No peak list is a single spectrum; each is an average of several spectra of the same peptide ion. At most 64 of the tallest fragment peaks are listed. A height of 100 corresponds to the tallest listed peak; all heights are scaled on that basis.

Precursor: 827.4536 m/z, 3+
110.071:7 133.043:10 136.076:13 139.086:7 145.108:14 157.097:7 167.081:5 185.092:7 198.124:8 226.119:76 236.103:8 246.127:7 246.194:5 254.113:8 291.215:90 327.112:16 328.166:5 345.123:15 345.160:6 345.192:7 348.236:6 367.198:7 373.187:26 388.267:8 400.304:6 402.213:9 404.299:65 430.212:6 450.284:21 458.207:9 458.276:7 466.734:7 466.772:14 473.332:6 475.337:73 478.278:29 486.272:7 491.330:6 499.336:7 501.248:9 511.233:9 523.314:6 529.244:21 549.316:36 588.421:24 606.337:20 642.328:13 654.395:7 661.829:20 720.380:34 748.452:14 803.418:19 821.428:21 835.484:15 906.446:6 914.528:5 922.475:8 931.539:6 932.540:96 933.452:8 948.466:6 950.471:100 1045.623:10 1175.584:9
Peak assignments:
  291.215 y1
  404.299 y2
  475.337 y3
  588.421 y4
  748.452 y5
  835.484 y6
  932.540 y7
  466.772 y7²⁺
  1045.623 y8
  523.314 y8²⁺
  478.278 b3
  549.316 b4
  606.337 b5
  720.380 b6
  821.428 b7
  950.471 b8
  1175.584 b10
  914.528 y7-H2O
  803.418 b7-H2O
  933.452 b8-NH3
  450.284 a3
  922.475 a8
  157.097 internal PS-CO
  167.081 internal PS-H2O
  185.092 internal PS
  198.124 internal PQ-CO
  226.119 internal PQ
  327.112 internal PSC(cam)-H2O
  345.123 internal PSC(cam)
  345.160 internal C(cam)IA
  373.187 internal PQF
  458.207 internal IPSC(cam)
  486.272 internal PQFI
  529.244 internal PSC(cam)IA
  642.328 internal PSC(cam)IAI
  133.043 immonium C(cam)
  136.076 immonium Y
  145.108 whole tag
Top hit: (itraq4)-LGYAGNTEPQFIIPSC(cam)IAIK(itraq4) (confident, 99%)
PTMs: an iTRAQ 4-plex tag on the N-terminus, carbamidomethylation on C16 and an iTRAQ 4-plex tag on K20; Elemental formula: C108[13C]6H182N26[15N]2O31S; Share of listed intensity explained: 84%

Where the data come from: The biological source of the sample is Plasmodium falciparum. Precursors were fragmented using HCD.